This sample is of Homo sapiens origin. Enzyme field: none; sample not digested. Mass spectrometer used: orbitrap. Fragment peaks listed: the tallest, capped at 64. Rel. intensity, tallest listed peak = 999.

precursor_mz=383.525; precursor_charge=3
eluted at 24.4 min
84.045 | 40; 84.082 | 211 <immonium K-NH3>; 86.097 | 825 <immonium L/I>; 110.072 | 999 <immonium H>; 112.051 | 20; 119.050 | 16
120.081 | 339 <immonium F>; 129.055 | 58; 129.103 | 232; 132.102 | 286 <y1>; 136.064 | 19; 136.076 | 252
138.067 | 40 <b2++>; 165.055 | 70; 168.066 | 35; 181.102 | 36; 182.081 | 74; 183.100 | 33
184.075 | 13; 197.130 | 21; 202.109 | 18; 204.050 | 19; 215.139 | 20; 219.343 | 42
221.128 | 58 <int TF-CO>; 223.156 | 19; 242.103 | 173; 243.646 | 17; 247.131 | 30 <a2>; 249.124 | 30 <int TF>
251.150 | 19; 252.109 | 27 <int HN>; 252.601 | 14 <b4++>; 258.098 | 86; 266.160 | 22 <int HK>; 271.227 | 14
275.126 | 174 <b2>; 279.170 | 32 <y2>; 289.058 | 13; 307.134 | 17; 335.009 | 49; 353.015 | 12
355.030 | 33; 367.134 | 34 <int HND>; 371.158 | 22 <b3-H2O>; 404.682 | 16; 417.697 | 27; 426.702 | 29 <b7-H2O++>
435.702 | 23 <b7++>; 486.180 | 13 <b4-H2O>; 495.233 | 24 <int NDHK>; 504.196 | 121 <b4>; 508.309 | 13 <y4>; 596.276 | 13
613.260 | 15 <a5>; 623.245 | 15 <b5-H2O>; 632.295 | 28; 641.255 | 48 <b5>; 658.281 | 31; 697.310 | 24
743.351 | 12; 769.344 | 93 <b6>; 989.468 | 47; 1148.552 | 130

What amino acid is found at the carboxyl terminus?
Leucine or isoleucine (L/I)

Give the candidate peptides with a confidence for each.
HHNDHKTFI
Assignment confidence: 99%